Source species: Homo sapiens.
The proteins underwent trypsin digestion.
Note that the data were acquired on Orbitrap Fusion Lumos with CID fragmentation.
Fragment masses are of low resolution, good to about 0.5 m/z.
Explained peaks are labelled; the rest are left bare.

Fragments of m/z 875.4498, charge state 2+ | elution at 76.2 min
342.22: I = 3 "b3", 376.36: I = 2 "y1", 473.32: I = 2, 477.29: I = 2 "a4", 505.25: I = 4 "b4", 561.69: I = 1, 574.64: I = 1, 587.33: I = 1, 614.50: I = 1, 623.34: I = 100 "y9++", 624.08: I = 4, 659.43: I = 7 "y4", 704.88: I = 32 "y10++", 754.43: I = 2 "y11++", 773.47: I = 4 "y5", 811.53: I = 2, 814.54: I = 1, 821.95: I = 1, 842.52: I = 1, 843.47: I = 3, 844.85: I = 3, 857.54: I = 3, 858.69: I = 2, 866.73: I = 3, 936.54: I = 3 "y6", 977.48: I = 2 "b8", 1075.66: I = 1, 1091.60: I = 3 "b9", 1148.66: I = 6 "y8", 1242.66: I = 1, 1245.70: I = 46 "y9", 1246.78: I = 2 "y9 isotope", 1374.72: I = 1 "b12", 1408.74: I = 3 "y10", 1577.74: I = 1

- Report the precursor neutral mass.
  From (m/z − 1.00728) × 2 we get 1748.885 Da.

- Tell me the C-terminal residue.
  K = lysine.

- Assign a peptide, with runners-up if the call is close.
  1) ELVYPPDYNPEGK[TMT6plex] (confident)